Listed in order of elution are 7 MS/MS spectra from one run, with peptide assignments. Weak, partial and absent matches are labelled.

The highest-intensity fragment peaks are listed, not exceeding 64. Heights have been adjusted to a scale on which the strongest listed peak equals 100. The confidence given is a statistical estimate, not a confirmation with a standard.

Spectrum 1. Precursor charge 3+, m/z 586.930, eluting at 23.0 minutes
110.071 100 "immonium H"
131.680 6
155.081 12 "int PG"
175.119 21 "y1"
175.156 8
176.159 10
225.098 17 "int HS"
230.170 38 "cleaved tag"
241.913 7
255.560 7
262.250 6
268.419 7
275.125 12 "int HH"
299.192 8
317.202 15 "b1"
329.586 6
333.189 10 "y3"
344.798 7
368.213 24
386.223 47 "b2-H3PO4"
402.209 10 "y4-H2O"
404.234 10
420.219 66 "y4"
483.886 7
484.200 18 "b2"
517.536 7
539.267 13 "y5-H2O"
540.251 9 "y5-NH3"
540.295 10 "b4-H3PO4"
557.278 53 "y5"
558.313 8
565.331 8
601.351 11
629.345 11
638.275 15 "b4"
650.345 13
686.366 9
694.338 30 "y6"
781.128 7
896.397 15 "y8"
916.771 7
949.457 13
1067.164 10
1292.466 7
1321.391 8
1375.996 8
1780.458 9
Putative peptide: [TMT6plex]-SS[Phospho]PGAGPSDHHSASR
ID confidence: tentative, 50%
Other candidates: [TMT6plex]-SSPGAGPS[Phospho]DHHSASR (tentative, 45%)

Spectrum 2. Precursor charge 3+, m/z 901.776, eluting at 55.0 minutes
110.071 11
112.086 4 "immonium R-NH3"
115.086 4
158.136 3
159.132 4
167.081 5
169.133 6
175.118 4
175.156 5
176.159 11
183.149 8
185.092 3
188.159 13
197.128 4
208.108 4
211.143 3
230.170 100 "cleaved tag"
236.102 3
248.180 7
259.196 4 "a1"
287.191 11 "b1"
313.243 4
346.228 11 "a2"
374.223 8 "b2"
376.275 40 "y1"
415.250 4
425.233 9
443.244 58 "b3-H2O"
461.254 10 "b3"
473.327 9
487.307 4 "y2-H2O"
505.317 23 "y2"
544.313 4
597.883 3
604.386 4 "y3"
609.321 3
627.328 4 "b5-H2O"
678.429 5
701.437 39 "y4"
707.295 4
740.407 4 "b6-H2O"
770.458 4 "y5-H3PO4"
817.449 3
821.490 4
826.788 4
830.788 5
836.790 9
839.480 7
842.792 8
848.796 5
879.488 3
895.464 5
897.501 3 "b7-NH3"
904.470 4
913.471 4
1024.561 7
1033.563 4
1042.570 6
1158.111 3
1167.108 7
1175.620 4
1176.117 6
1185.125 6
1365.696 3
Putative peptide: [TMT6plex]-GSSPSIRPIQGSQGSS[Phospho]S[Phospho]PVEK[TMT6plex]
ID confidence: doubtful, 25%
Other candidates: [TMT6plex]-GSSPSIRPIQGSQGS[Phospho]SS[Phospho]PVEK[TMT6plex] (doubtful, 25%); [TMT6plex]-GSSPSIRPIQGS[Phospho]QGSSS[Phospho]PVEK[TMT6plex] (doubtful, 15%); [TMT6plex]-GSSPS[Phospho]IRPIQGSQGSSS[Phospho]PVEK[TMT6plex] (doubtful, 5%)

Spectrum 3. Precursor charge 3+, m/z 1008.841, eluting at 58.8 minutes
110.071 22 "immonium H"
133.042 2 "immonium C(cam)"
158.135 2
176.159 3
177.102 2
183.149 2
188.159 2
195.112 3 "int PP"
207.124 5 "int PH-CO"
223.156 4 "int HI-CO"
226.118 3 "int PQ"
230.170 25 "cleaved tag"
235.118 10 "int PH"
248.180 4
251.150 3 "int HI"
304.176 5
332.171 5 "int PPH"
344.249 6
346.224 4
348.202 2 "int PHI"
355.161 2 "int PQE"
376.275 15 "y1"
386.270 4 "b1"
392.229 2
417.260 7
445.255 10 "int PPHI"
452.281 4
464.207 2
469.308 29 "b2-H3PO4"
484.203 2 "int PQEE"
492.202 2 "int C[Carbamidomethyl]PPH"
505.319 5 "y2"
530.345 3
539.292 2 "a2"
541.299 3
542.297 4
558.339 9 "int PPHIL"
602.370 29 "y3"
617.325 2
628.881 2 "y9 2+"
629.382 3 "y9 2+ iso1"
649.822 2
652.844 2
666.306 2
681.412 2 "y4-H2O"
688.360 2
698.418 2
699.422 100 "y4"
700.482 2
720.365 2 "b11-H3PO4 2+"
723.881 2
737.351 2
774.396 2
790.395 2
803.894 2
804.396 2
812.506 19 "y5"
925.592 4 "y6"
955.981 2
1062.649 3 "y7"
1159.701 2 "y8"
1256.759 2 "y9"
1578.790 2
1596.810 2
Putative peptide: [TMT6plex]-RT[Phospho]PTM[Oxidation]PQEEAAAC[Carbamidomethyl]PPHILPPEK[TMT6plex]
ID confidence: fairly confident, 90%
Other candidates: [TMT6plex]-RTPT[Phospho]M[Oxidation]PQEEAAAC[Carbamidomethyl]PPHILPPEK[TMT6plex] (doubtful, 10%)
PTMs: a TMT 6/10/11-plex tag on the N-terminus, phosphorylation on T2, oxidation on M5, carbamidomethylation on C13 and a TMT 6/10/11-plex tag on K22
Calculated monoisotopic mass: 3023.5016 Da
Share of listed intensity explained: 80%
Residues whose order the peaks leave open: T2-C13

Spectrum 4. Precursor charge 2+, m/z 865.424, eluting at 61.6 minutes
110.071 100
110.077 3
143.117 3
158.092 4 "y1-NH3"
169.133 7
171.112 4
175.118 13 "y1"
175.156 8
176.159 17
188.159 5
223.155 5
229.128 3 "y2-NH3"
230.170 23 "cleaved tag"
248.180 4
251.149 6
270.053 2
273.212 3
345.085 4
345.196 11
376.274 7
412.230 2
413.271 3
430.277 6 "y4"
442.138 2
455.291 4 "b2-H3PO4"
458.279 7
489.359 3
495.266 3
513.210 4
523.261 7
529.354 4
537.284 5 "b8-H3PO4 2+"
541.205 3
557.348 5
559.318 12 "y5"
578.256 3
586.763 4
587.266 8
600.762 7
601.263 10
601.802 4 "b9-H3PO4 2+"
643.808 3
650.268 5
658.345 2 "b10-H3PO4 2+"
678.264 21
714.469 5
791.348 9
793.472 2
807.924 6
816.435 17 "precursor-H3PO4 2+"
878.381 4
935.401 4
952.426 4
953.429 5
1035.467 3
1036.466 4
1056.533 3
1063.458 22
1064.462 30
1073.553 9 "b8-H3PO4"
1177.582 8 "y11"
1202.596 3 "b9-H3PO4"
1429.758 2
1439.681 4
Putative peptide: [TMT6plex]-S[Phospho]RPTSFADELAAR
ID confidence: fairly confident, 90%
Other candidates: none close
PTMs: a TMT 6/10/11-plex tag on the N-terminus and phosphorylation on S1
Calculated monoisotopic mass: 1728.8399 Da
Share of listed intensity explained: 22%
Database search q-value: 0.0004
Residues whose order the peaks leave open: S1-R2, P3-D8, L10-A12

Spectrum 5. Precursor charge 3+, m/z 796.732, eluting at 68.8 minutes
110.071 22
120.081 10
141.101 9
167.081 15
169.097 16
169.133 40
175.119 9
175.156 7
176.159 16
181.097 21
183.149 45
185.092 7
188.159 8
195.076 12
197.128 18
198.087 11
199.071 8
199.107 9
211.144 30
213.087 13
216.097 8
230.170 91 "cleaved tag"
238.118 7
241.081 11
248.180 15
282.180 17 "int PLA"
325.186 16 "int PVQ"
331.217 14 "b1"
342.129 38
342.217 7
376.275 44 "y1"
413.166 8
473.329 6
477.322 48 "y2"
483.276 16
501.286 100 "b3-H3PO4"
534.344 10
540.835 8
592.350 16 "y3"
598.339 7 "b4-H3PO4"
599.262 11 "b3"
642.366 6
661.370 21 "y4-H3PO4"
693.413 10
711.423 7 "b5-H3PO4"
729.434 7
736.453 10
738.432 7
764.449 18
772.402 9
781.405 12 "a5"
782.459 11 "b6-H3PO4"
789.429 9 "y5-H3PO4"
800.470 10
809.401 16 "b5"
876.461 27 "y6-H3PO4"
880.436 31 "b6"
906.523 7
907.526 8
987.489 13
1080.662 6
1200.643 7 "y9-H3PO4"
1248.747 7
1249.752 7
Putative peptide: [TMT6plex]-TST[Phospho]PLAPLPVQSQS[Phospho]DTK[TMT6plex]
ID confidence: leaning, 75%
Other candidates: [TMT6plex]-TS[Phospho]TPLAPLPVQSQS[Phospho]DTK[TMT6plex] (doubtful, 20%)

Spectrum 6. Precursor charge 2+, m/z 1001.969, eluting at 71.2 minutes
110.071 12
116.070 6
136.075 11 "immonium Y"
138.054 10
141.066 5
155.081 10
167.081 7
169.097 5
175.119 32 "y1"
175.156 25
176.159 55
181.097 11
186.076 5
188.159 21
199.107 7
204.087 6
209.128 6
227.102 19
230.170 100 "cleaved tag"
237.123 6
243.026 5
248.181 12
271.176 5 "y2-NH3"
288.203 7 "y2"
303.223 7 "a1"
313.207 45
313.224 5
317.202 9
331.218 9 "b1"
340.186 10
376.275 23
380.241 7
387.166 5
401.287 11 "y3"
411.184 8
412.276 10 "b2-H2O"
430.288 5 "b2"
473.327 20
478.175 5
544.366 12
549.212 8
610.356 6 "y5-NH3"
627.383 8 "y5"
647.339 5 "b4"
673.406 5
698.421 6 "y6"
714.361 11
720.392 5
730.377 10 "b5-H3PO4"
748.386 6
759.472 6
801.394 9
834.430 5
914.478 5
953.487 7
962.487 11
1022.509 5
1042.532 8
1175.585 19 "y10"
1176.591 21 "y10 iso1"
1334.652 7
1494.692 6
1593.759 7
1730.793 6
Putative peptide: [TMT6plex]-TVC[Carbamidomethyl]GT[Phospho]PGYC[Carbamidomethyl]APEILR
ID confidence: fairly confident, 95%
Other candidates: none close
PTMs: a TMT 6/10/11-plex tag on the N-terminus, carbamidomethylation on C3, phosphorylation on T5 and carbamidomethylation on C9
Calculated monoisotopic mass: 2001.9256 Da
Share of listed intensity explained: 35%
Residues whose order the peaks leave open: C3-G4, P6-C9, P11-E12

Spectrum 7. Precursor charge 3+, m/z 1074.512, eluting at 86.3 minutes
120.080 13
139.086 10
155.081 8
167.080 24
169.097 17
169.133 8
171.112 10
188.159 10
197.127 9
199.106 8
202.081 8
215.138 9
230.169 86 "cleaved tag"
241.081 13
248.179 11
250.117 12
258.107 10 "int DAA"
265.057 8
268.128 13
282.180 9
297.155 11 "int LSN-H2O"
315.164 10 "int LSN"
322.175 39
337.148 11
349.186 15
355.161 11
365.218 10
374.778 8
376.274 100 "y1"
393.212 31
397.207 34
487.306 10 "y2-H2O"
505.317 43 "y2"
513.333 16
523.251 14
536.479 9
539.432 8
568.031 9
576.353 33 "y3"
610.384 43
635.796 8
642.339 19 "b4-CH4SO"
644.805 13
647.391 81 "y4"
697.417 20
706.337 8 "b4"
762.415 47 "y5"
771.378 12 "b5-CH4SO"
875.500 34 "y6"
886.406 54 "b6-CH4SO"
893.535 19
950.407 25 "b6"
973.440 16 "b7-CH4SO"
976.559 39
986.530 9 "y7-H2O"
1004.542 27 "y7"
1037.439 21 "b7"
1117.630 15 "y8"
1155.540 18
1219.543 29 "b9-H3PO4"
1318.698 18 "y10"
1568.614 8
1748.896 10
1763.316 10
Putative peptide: [TMT6plex]-M[Oxidation]TNNEDSLS[Phospho]PTSSTLSNLELDAAEK[TMT6plex]
ID confidence: fairly confident, 85%
Other candidates: none close
PTMs: a TMT 6/10/11-plex tag on the N-terminus, oxidation on M1, phosphorylation on S9 and a TMT 6/10/11-plex tag on K25
Calculated monoisotopic mass: 3220.5100 Da
Share of listed intensity explained: 54%
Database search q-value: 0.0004
Residues whose order the peaks leave open: M1-N4, E5-D6, L8-L15, S16-N17

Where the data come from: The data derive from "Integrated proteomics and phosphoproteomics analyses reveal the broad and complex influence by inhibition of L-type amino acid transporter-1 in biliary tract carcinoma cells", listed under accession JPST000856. In terms of species, the sample is from Homo sapiens. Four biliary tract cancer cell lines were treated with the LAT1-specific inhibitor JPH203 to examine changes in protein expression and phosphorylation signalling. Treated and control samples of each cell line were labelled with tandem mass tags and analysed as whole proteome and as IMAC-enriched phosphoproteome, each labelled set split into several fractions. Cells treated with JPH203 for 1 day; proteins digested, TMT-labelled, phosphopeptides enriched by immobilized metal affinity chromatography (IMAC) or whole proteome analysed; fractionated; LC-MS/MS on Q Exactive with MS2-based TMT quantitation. The sample: strain: KKU-100; material: biliary tract cancer cells; extract: IMAC phosphopeptide enrichment. Peptides were produced with trypsin as the protease. The mass spectrometer used for acquisition was Q Exactive.